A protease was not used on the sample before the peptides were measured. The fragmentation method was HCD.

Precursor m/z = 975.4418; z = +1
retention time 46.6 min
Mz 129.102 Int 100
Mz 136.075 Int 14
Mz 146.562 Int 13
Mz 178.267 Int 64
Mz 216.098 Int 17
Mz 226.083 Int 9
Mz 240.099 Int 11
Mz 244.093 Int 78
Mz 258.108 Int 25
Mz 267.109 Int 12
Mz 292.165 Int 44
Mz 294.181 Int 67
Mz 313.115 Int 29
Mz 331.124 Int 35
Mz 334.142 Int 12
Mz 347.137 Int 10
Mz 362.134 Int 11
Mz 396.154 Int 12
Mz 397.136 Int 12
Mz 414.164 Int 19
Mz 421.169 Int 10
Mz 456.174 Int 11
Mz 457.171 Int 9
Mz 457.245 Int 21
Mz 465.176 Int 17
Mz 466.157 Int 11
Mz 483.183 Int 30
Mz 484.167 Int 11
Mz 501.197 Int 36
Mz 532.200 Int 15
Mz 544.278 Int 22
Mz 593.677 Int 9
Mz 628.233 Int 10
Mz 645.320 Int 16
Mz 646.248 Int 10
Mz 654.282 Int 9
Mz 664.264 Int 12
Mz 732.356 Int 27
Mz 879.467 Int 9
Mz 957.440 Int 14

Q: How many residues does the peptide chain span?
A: It has 8 residues.

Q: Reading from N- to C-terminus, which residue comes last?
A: F, phenylalanine.

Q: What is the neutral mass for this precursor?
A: From (m/z − 1.00728) × 1 we get 974.435 Da.

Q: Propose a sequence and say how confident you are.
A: NESTSYKF
Posterior probability: 99%

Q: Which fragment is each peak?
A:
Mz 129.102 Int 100 [?]
Mz 136.075 Int 14 [immonium Y]
Mz 146.562 Int 13 [?]
Mz 178.267 Int 64 [?]
Mz 216.098 Int 17 [a2]
Mz 226.083 Int 9 [?]
Mz 240.099 Int 11 [?]
Mz 244.093 Int 78 [b2]
Mz 258.108 Int 25 [?]
Mz 267.109 Int 12 [?]
Mz 292.165 Int 44 [int. YK]
Mz 294.181 Int 67 [y2]
Mz 313.115 Int 29 [?]
Mz 331.124 Int 35 [b3]
Mz 334.142 Int 12 [?]
Mz 347.137 Int 10 [?]
Mz 362.134 Int 11 [?]
Mz 396.154 Int 12 [?]
Mz 397.136 Int 12 [?]
Mz 414.164 Int 19 [b4-H2O]
Mz 421.169 Int 10 [?]
Mz 456.174 Int 11 [?]
Mz 457.171 Int 9 [?]
Mz 457.245 Int 21 [y3]
Mz 465.176 Int 17 [?]
Mz 466.157 Int 11 [?]
Mz 483.183 Int 30 [?]
Mz 484.167 Int 11 [?]
Mz 501.197 Int 36 [b5-H2O]
Mz 532.200 Int 15 [?]
Mz 544.278 Int 22 [y4]
Mz 593.677 Int 9 [?]
Mz 628.233 Int 10 [?]
Mz 645.320 Int 16 [y5]
Mz 646.248 Int 10 [?]
Mz 654.282 Int 9 [?]
Mz 664.264 Int 12 [?]
Mz 732.356 Int 27 [y6]
Mz 879.467 Int 9 [?]
Mz 957.440 Int 14 [precursor-H2O]